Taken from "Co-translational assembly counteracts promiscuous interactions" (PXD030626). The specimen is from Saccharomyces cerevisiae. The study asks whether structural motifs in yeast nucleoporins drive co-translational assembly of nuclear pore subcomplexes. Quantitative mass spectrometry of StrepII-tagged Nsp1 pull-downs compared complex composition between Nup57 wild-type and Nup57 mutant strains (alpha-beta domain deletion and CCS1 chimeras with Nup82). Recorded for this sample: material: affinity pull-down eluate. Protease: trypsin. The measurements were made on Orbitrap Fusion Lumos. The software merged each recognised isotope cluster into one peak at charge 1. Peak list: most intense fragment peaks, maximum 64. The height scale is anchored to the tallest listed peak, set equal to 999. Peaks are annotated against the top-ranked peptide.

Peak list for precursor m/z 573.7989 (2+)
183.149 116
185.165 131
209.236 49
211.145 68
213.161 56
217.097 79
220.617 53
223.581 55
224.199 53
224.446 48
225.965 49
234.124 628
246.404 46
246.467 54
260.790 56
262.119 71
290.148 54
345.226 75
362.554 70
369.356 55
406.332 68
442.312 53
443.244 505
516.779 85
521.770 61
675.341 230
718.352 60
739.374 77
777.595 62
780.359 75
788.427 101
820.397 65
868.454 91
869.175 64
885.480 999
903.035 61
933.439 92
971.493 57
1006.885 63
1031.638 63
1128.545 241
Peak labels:
| m/z | ion |
|---|---|
| 675.341 | y6+ |
| 788.427 | y7+ +L |
| 885.480 | y8+ +P |
| 443.244 | y8++ |
| 516.779 | y9++ +F |
| 262.119 | b2+ +NF |
| 868.454 | y8-NH3+ |
| 234.124 | a2+ |
| 183.149 | internal-PL-CO |
| 211.145 | internal-PL |
Suggested sequence: NFPLNGDNKK
Posterior probability: 90%
Could also be: n/a
Modifications: none; Chemical formula: C50H79N15O16; Error: +0.3 ppm; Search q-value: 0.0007; Protein match: DNA-directed RNA polymerase I subunit RPA34 (RPA34, P47006); Species: Saccharomyces cerevisiae; Observed mass: 1145.583 Da